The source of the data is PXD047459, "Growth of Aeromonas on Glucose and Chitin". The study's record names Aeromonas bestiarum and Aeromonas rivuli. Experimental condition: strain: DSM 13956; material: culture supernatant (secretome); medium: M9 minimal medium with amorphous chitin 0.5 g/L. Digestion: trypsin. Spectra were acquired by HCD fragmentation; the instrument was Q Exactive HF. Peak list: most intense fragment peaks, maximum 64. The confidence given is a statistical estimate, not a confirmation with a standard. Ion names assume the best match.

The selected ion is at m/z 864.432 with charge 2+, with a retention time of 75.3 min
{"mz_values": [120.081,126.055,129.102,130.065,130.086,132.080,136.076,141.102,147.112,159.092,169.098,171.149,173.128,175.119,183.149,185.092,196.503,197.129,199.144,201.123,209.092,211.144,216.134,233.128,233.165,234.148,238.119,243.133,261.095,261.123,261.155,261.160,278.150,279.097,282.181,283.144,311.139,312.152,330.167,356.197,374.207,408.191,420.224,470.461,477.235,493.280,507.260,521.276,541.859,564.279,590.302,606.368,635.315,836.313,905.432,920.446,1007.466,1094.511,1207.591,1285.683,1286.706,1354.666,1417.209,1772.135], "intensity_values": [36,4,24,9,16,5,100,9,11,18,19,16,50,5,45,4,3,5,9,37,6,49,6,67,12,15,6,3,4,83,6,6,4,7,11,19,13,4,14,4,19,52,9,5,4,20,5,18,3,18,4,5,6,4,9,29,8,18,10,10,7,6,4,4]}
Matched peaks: 147.112 is y1+ +K, 234.148 is y2+ +S, 420.224 is y3+ +W, 507.260 is y4+ +S, 564.279 is y5+ +G, 635.315 is y6+ +A, 920.446 is y9+ +PST, 1094.511 is y11+ +SS, 1207.591 is y12+ +L, 1354.666 is y13+ +F, 211.144 is b2+ +LP, 374.207 is b3+ +Y, 521.276 is b4+ +F, 129.102 is y1-H2O+, 130.086 is y1-NH3+, 216.134 is y2-H2O+, 356.197 is b3-H2O+, 183.149 is a2+, 493.280 is a4+, 173.128 is int. LS-CO, 185.092 is int. SP, 201.123 is int. LS, 233.128 is int. PY-CO, 233.165 is int. FL-CO, 261.123 is int. PY, 261.160 is int. FL, 283.144 is int. YF-CO, 311.139 is int. YF, 408.191 is int. PYF, 120.081 is F immonium, 136.076 is Y immonium, 159.092 is W immonium
Best match: LPYFLSSPSTAGSWSK 0.99
Modifications: none | Formula: C81H118N18O24 | Explained intensity: 79% | Bond coverage: 11 of 15 | Protein: Lipase (Q2QCM4) | Position in protein: 105-120 | Observed mass: 1726.849 Da